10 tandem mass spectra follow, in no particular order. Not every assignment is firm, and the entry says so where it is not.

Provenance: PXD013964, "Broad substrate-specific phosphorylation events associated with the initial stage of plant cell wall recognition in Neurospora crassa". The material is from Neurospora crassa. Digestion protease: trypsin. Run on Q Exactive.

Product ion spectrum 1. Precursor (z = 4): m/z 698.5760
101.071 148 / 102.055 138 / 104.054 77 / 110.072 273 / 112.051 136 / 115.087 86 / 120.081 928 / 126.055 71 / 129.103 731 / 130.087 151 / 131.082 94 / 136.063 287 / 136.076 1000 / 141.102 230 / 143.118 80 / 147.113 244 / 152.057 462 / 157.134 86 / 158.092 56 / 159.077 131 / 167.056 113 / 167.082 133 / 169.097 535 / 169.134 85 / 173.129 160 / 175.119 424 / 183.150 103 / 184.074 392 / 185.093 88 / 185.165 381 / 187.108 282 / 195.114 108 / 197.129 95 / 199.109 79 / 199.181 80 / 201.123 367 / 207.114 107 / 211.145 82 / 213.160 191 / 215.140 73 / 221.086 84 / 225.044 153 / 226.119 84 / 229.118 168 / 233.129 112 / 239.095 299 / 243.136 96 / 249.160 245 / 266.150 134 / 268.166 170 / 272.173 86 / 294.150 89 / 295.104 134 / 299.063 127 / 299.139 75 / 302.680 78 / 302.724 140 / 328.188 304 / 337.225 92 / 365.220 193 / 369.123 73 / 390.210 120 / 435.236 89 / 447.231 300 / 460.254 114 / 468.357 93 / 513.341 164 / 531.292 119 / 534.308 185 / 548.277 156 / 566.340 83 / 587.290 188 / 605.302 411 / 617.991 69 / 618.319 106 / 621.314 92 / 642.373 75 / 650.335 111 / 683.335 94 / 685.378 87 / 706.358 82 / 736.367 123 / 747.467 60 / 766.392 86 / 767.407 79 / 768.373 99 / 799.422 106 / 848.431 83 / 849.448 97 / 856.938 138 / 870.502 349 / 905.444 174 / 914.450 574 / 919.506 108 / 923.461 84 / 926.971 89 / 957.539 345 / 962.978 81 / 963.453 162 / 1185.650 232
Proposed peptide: FS[Phospho]TELERPARLSLDDDPYGTGSAGR selected as M+1 (60%) or FST[Phospho]ELERPARLSLDDDPYGTGSAGR selected as M+1 (20%) or FSTELERPARLS[Phospho]LDDDPYGTGSAGR selected as M+1 (10%)
The doubt is over which residue is modified.
Ion assignments, assuming the first: 102.055 = E immonium | 120.081 = F immonium | 136.076 = Y immonium | 158.092 = y1-NH3 | 175.119 = y1 | 294.150 = y7-H2O 2+ | 390.210 = y4 | 447.231 = y5 | 548.277 = y6 | 587.290 = y7-H2O | 605.302 = y7 | 768.373 = y8 | 799.422 = b14-H3PO4 2+ | 856.938 = b15-H3PO4 2+ | 914.450 = b16-H3PO4 2+ | 962.978 = b17-H3PO4 2+

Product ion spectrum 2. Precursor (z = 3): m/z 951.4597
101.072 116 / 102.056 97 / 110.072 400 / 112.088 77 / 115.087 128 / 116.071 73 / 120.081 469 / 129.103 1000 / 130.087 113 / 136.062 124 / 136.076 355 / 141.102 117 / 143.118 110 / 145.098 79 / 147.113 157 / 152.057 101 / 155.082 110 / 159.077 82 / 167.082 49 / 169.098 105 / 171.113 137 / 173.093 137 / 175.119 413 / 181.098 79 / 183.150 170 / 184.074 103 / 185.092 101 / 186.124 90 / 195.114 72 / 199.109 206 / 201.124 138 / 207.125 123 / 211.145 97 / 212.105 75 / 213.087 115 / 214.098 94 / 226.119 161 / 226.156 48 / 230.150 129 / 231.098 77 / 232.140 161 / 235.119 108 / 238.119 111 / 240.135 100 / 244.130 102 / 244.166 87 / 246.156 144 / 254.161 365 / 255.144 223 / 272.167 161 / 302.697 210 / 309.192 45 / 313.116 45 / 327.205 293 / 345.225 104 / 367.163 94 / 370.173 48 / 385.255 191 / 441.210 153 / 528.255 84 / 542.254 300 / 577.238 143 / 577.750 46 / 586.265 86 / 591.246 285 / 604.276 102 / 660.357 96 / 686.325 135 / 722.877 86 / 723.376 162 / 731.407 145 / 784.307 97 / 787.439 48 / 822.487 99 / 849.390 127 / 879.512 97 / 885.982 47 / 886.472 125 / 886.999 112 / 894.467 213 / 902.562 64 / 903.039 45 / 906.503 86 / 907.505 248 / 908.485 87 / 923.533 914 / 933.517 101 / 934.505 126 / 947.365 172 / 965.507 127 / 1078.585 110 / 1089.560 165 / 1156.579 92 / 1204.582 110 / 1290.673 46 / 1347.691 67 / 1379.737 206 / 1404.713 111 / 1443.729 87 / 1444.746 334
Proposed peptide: RPS[Phospho]FTDYPHIIPQETQSM[Oxidation]QIPLR selected as M+2 (45%) or RPSFT[Phospho]DYPHIIPQETQSM[Oxidation]QIPLR selected as M+2 (30%)
The doubt is over which residue is modified.
Ion assignments, assuming the first: 101.072 = Q immonium | 102.056 = E immonium | 110.072 = H immonium | 112.088 = R-NH3 immonium | 120.081 = F immonium | 136.076 = Y immonium | 175.119 = y1 | 254.161 = b2 | 385.255 = y3 | 542.254 = b9-H3PO4 2+ | 591.246 = b9 2+ | 686.325 = b6-H3PO4 | 784.307 = b6 | 849.390 = b7-H3PO4 | 947.365 = b7 | 1089.560 = y9 | 1443.729 = y12

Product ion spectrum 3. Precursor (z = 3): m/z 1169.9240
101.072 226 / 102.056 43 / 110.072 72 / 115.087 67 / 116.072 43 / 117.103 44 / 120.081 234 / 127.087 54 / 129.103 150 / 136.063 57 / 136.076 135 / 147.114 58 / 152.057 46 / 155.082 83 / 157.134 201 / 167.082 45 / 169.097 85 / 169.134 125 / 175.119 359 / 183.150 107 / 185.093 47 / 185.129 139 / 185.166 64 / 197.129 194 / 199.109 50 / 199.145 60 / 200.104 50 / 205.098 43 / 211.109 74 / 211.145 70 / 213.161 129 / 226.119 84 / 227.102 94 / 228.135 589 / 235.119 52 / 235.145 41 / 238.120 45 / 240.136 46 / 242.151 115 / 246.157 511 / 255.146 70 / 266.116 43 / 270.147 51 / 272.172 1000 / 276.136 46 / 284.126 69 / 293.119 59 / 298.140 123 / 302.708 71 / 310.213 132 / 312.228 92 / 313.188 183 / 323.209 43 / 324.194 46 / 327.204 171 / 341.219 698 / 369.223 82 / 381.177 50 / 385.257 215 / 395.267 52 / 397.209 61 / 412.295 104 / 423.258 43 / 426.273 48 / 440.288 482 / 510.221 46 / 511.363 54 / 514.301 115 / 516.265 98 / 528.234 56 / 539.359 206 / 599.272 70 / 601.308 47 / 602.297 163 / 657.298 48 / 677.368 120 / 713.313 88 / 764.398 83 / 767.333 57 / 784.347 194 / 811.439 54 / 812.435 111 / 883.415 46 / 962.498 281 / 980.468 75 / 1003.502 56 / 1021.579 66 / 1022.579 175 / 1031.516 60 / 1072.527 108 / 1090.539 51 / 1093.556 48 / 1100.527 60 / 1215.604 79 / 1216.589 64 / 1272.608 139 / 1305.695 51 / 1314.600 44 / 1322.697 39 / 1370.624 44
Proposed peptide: VQLVVPEATEANAPVLLVYEGPSS[Phospho]PTSYEIPR selected as M+2 (85%)
Ion assignments: 101.072 = Q immonium | 102.056 = E immonium | 127.087 = internal-GP-CO | 136.076 = Y immonium | 155.082 = internal-GP | 167.082 = internal-PS-H2O | 169.097 = internal-AP | 169.134 = internal-VP-CO | 175.119 = y1 | 183.150 = internal-IP-CO | 185.093 = internal-PS | 185.166 = internal-LV-CO | 197.129 = internal-VP | 199.109 = internal-PT | 199.145 = internal-VV | 211.109 = b2-NH3 | 211.145 = internal-IP | 213.161 = internal-LV | 227.102 = internal-PE | 228.135 = b2 | 242.151 = internal-QL | 255.146 = y2-NH3 | 266.116 = internal-EGP-H2O | 272.172 = y2 | 284.126 = internal-EGP | 298.140 = internal-PEA | 310.213 = internal-PVL | 312.228 = internal-LVV | 323.209 = b3-H2O | 324.194 = b3-NH3 | 341.219 = b3 | 385.257 = y3 | 397.209 = internal-VPEA | 412.295 = a4 | 423.258 = b4-NH3 | 440.288 = b4 | 511.363 = a5 | 514.301 = y4 | 516.265 = y9-H3PO4 2+ | 528.234 = internal-PEATE | 539.359 = b5 | 599.272 = internal-PEATEA | 657.298 = y11 2+ | 677.368 = y5 | 764.398 = y6 | 962.498 = y8 | 1031.516 = y9-H3PO4 | 1093.556 = y30 3+ | 1215.604 = y11-H3PO4 | 1322.697 = b13

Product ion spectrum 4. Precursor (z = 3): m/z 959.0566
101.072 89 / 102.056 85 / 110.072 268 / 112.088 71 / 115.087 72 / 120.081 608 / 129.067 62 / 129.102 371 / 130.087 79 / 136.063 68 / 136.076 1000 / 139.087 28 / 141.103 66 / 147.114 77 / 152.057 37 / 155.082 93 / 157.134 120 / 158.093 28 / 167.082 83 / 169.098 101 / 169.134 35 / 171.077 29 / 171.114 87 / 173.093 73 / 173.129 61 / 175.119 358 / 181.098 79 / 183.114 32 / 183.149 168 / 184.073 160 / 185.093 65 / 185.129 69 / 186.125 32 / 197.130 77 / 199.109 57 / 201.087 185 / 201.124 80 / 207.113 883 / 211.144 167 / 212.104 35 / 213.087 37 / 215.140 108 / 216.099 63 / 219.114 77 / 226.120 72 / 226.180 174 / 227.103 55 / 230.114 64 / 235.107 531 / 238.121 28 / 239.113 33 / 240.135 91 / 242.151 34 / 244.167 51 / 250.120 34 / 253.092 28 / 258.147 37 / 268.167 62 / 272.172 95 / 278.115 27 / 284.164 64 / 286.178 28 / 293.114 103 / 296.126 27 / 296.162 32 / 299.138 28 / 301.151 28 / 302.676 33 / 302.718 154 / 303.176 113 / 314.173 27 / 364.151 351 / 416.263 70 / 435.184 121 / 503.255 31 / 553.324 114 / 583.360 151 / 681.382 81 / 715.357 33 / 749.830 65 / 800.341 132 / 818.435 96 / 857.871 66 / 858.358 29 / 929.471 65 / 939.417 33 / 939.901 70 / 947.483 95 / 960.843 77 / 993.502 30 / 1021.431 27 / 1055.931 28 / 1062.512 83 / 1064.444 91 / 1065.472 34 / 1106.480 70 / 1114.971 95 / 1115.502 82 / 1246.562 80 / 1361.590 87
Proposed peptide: AYEALTSYYDTHDS[Phospho]DDEHQHLQR selected as M+1 (98%)
Ion assignments: 101.072 = Q immonium | 102.056 = E immonium | 110.072 = H immonium | 112.088 = R-NH3 immonium | 136.076 = Y immonium | 157.134 = internal-AL-CO | 158.093 = y1-NH3 | 173.093 = internal-EA-CO | 175.119 = y1 | 185.129 = internal-AL | 197.130 = internal-LT-H2O | 201.087 = internal-EA | 207.113 = a2 | 215.140 = internal-LT | 235.107 = b2 | 239.113 = internal-TH | 242.151 = internal-LQ | 253.092 = internal-HD | 268.167 = internal-ALT-H2O | 286.178 = internal-ALT | 293.114 = internal-YE | 296.162 = internal-EAL-H2O | 303.176 = y2 | 314.173 = internal-EAL | 364.151 = b3 | 416.263 = y3 | 435.184 = b4 | 553.324 = y4 | 681.382 = y5 | 749.830 = y12-H3PO4 2+ | 800.341 = b14-H3PO4 2+ | 818.435 = y6 | 857.871 = y14-H3PO4 2+ | 929.471 = y7-H2O | 947.483 = y7 | 1062.512 = y8 | 1064.444 = y17-H3PO4 2+ | 1114.971 = y18-H3PO4 2+ | 1246.562 = y10-H3PO4 | 1361.590 = y11-H3PO4

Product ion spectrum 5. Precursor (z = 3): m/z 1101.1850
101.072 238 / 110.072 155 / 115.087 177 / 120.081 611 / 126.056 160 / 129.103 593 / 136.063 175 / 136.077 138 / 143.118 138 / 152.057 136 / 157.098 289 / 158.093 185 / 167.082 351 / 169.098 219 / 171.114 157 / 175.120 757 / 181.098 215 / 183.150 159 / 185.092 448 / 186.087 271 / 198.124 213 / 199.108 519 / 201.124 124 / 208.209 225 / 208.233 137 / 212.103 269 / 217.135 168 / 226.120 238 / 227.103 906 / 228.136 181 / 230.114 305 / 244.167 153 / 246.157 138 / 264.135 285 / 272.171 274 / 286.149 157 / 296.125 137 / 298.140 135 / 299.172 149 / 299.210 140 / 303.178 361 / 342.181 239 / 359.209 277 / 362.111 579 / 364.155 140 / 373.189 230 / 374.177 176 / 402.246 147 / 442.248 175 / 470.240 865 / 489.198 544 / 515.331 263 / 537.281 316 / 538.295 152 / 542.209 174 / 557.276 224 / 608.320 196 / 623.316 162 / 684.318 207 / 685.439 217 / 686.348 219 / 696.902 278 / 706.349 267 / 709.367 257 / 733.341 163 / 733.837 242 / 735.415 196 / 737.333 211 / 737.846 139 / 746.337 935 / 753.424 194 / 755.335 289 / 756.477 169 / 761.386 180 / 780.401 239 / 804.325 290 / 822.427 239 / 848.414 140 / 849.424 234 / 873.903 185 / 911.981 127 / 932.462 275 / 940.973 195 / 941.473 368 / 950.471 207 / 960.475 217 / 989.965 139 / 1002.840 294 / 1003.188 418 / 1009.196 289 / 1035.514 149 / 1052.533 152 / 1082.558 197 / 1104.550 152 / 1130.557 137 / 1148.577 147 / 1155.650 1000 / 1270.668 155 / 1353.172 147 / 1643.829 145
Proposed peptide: GVGIQQGLPSSISPPFQPPS[Phospho]PTTS[Phospho]ATASFQR selected as M+1 (80%)
Ion assignments: 101.072 = Q immonium | 120.081 = F immonium | 129.103 = a2 | 157.098 = b2 | 158.093 = y1-NH3 | 175.120 = y1 | 286.149 = y2-NH3 | 299.172 = internal-GIQ | 303.178 = y2 | 342.181 = internal-PPF | 362.111 = internal-PPS[Phospho] | 373.189 = internal-PFQ | 470.240 = internal-PPFQ | 537.281 = y4 | 608.320 = y5 | 623.316 = b7-NH3 | 709.367 = y6 | 735.415 = b8-H2O | 753.424 = b8 | 755.335 = y14-H3PO4 2+ | 780.401 = y7 | 804.325 = y14 2+ | 849.424 = y8-H3PO4 | 950.471 = y9-H3PO4 | 989.965 = y18-H3PO4 2+ | 1148.577 = y11-H3PO4

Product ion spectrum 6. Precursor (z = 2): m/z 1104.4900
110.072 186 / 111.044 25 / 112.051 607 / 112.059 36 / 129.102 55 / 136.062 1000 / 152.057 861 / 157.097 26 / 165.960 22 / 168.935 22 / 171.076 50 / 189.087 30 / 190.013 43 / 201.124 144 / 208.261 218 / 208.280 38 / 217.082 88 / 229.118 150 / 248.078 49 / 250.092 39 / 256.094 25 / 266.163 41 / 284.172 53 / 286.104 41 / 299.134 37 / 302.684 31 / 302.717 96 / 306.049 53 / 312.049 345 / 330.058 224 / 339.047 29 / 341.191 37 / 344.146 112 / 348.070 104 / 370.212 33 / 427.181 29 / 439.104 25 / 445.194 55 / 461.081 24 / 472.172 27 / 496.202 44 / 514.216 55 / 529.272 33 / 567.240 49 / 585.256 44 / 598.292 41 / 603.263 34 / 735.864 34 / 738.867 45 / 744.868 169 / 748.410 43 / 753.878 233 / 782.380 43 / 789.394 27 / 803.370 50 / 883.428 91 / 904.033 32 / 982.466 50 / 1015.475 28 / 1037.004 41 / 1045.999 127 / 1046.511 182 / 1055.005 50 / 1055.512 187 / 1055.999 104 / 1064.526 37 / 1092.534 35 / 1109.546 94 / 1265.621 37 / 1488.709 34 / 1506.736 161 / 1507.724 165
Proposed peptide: DLDTSAPSGGVGGGRPSS[Phospho]STGHK selected as M+1 (65%) or DLDTSAPSGGVGGGRPS[Phospho]SSTGHK selected as M+1 (20%) or DLDTSAPSGGVGGGRPSSS[Phospho]TGHK selected as M+1 (5%)
The doubt is over which residue is modified.
Ion assignments, assuming the first: 110.072 = H immonium | 129.102 = y1-H2O | 201.124 = a2 | 229.118 = b2 | 266.163 = y2-H2O | 284.172 = y2 | 299.134 = internal-PSGG | 341.191 = y3 | 344.146 = b3 | 427.181 = b4-H2O | 445.194 = b4 | 514.216 = b5-H2O | 529.272 = y5 | 567.240 = y11-NH3 2+ | 585.256 = b6-H2O | 598.292 = y6-H3PO4 | 603.263 = b6 | 753.878 = y17-H3PO4 2+ | 782.380 = y8-H3PO4 | 789.394 = y18-H3PO4 2+ | 883.428 = y20-H3PO4 2+ | 1055.005 = precursor-H3PO4 2+ | 1055.512 = precursor-H3PO4 2+ iso1 | 1109.546 = y12-H3PO4 | 1506.736 = y17-H3PO4

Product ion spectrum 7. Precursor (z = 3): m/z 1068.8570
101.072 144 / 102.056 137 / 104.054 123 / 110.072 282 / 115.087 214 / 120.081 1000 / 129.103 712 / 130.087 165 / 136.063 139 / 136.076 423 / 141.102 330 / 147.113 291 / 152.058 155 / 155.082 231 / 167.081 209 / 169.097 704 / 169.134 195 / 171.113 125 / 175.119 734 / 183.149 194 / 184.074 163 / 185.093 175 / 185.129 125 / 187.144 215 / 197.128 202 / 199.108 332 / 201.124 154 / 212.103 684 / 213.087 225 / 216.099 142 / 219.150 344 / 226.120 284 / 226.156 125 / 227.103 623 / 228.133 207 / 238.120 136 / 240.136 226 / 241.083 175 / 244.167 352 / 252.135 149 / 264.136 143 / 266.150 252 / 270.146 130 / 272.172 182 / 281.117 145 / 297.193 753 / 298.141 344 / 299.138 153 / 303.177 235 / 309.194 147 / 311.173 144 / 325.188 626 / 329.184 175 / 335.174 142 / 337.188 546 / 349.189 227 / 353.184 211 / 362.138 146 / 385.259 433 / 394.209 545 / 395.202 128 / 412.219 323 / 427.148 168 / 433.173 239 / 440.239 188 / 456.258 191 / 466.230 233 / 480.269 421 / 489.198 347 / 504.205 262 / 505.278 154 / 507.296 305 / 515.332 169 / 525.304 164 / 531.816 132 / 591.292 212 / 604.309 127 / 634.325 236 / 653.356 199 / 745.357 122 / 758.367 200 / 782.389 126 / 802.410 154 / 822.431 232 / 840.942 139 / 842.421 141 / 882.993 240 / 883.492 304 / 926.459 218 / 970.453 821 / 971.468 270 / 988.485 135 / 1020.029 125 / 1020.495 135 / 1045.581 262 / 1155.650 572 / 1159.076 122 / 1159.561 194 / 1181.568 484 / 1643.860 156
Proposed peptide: FVPGGISIPEAPAPAPAPATT[Phospho]PGGSTEGGVHQR selected as M+1 (45%) or FVPGGISIPEAPAPAPAPAT[Phospho]TPGGSTEGGVHQR selected as M+1 (10%)
The doubt is over which residue is modified.
Ion assignments, assuming the first: 101.072 = Q immonium | 102.056 = E immonium | 110.072 = H immonium | 120.081 = F immonium | 175.119 = y1 | 219.150 = a2 | 303.177 = y2 | 440.239 = y3 | 591.292 = y12 2+ | 653.356 = y6 | 782.389 = y7 | 970.453 = y9 | 1181.568 = y12

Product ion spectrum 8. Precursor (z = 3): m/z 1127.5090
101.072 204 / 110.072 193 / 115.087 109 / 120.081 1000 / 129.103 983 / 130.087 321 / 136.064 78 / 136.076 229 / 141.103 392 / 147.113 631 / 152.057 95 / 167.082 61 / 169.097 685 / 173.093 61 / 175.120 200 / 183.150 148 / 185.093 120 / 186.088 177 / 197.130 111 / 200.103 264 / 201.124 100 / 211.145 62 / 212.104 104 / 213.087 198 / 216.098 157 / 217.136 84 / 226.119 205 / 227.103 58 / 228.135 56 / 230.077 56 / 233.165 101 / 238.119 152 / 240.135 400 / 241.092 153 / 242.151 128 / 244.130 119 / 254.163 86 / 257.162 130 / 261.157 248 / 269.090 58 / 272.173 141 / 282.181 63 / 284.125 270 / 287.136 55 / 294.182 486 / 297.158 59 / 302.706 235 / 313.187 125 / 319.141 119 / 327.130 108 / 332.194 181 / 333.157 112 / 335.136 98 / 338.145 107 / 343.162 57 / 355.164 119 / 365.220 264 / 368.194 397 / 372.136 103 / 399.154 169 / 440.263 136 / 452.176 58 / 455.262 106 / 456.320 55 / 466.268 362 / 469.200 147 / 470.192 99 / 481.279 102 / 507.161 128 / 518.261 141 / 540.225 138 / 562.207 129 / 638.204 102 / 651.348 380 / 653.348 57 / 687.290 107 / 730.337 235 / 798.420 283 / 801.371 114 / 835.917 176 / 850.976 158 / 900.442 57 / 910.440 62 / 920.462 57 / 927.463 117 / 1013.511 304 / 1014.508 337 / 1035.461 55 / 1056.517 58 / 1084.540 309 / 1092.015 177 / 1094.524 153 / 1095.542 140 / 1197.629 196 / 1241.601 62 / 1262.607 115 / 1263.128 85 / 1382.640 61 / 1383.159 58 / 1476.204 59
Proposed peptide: FSSQLSNRPS[Phospho]AERLDYFSDAIN[Deamidated]APDADANK (60%) or FSSQLSNRPS[Phospho]AERLDYFSDAINAPDADANK selected as M+1 (15%) or FSS[Phospho]QLSNRPSAERLDYFSDAINAPDADANK selected as M+1 (5%)
Ion assignments, assuming the first: 101.072 = Q immonium | 120.081 = F immonium | 129.103 = y1-H2O | 130.087 = y1-NH3 | 136.076 = Y immonium | 147.113 = y1 | 244.130 = y2-NH3 | 261.157 = y2 | 284.125 = internal-N[Deamidated]AP | 332.194 = y3 | 355.164 = internal-APDA | 399.154 = internal-N[Deamidated]APD | 470.192 = internal-PDADA | 518.261 = y5 | 730.337 = y7 | 801.371 = y8 | 835.917 = b15-H3PO4 2+ | 920.462 = b8 | 1092.015 = b19-H3PO4 2+ | 1241.601 = b22-H3PO4 2+ | 1383.159 = b25-H3PO4 2+

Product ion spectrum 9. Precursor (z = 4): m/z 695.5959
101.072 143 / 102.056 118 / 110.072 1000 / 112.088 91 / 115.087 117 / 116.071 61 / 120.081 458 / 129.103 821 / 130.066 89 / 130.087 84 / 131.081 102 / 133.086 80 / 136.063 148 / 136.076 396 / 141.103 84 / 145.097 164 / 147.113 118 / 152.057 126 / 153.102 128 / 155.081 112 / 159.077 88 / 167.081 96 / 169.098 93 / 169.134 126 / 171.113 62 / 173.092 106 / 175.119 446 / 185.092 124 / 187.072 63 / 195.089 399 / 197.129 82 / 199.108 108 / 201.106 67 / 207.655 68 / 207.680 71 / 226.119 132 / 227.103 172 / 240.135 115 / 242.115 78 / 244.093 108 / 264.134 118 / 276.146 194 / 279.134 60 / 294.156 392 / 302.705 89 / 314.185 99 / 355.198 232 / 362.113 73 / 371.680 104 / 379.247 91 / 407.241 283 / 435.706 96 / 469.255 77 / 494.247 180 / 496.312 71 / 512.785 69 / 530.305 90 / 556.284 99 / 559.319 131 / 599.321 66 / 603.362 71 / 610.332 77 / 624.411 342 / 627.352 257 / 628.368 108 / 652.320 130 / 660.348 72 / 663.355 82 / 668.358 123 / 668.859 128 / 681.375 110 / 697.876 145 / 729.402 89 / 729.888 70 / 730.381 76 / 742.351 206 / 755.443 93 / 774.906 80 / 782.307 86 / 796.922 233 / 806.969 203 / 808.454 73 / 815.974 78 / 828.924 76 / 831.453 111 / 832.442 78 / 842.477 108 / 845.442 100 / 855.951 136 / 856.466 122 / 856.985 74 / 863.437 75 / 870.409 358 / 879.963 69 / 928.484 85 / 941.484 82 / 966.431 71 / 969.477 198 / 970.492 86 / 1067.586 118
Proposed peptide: HGVIPEKPPS[Phospho]PTPM[Oxidation]IQEAIEEARR selected as M+1 (85%)
Ion assignments: 101.072 = Q immonium | 102.056 = E immonium | 110.072 = H immonium | 112.088 = R-NH3 immonium | 175.119 = y1 | 195.089 = b2 | 276.146 = b3-H2O | 294.156 = b3 | 355.198 = internal-PEK | 362.113 = internal-PPS[Phospho] | 379.247 = a4 | 407.241 = b4 | 512.785 = b10-H3PO4 2+ | 556.284 = internal-PTPM[Oxidation]I | 599.321 = y10-NH3 2+ | 660.348 = y5 | 796.922 = y14-CH4SO 2+ | 828.924 = y14 2+ | 863.437 = y15-H3PO4 2+

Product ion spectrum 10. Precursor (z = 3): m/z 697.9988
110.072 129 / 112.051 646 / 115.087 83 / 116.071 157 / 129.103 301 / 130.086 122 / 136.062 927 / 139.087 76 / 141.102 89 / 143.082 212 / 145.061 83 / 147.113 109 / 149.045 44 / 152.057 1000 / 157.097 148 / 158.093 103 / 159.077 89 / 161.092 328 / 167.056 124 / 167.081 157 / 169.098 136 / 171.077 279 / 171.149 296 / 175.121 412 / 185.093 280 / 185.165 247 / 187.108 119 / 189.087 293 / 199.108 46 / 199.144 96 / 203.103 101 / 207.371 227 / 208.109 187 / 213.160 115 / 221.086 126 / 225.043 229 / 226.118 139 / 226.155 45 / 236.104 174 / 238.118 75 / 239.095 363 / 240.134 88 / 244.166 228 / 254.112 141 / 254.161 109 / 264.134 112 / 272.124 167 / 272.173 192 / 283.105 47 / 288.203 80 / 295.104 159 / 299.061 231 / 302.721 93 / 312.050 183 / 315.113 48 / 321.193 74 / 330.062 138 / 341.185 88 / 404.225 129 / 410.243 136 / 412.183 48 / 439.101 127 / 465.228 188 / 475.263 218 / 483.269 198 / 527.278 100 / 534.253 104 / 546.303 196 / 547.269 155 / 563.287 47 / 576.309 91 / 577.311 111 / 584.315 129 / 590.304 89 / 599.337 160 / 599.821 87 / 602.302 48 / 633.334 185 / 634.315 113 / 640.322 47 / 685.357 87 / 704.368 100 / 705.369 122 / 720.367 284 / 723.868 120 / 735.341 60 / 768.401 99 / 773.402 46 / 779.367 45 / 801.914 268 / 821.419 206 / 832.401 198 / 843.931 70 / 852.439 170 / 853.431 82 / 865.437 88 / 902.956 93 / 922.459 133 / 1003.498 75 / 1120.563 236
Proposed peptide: TSTTGVSRT[Phospho]PTTTSSAASAAR selected as M+1 (80%) or TSTTGVS[Phospho]RTPTTTSSAASAAR selected as M+1 (15%)
The doubt is over which residue is modified.
Ion assignments, assuming the first: 158.093 = y1-NH3 | 161.092 = a2 | 171.077 = b2-H2O | 175.121 = y1 | 189.087 = b2 | 272.124 = b3-H2O | 404.225 = y4 | 475.263 = y5 | 546.303 = y6 | 547.269 = b6 | 602.302 = y13-H3PO4 2+ | 633.334 = y7 | 634.315 = b7 | 720.367 = y8 | 723.868 = y15-H3PO4 2+ | 773.402 = y16-H3PO4 2+ | 801.914 = y17-H3PO4 2+ | 821.419 = y9 | 852.439 = y18-H3PO4 2+ | 902.956 = y19-H3PO4 2+ | 922.459 = y10 | 1120.563 = y12